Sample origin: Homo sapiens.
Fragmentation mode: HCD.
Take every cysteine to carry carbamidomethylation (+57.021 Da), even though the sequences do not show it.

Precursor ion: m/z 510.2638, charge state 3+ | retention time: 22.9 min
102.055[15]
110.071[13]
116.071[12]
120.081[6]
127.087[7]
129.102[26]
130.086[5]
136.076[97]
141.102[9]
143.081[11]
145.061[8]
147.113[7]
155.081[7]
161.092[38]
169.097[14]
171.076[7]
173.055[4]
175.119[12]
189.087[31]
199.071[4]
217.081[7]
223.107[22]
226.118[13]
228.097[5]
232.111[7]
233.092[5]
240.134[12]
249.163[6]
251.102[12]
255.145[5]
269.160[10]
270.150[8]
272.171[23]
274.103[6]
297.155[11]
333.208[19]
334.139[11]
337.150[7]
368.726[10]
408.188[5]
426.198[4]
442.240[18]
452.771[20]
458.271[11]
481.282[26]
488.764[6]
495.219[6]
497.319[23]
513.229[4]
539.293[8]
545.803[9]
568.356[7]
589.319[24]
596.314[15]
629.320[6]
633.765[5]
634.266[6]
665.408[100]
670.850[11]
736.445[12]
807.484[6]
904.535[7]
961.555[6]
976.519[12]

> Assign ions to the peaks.
m/z 175.119: y1 +R
m/z 272.171: y2 +P
m/z 497.319: y4 +PK
m/z 249.163: y4²⁺
m/z 568.356: y5 +A
m/z 665.408: y6 +P
m/z 333.208: y6²⁺
m/z 736.445: y7 +A
m/z 368.726: y7²⁺
m/z 807.484: y8 +A
m/z 904.535: y9 +P
m/z 452.771: y9²⁺
m/z 961.555: y10 +G
m/z 481.282: y10²⁺
m/z 545.803: y11²⁺ +E
m/z 589.319: y12²⁺ +S
m/z 670.850: y13²⁺ +Y
m/z 189.087: b2 +TS
m/z 255.145: y2-NH3
m/z 171.076: b2-H2O
m/z 334.139: b3-H2O
m/z 161.092: a2
m/z 127.087: int(GP-CO)
m/z 141.102: int(PA-CO)
m/z 143.081: int(AA)
m/z 155.081: int(GP)
m/z 169.097: int(PA)
m/z 199.071: int(SE-H2O)
m/z 217.081: int(SE)
m/z 223.107: int(SY-CO)
m/z 226.118: int(GPA)
m/z 233.092: int(SY-H2O)
m/z 240.134: int(PAA)
m/z 251.102: int(SY)
m/z 274.103: int(SEG)
m/z 297.155: int(GPAA)
m/z 102.055: E immonium
m/z 136.076: Y immonium

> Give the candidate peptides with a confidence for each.
TSYSEGPAAPAPKPR
Est. probability: 99%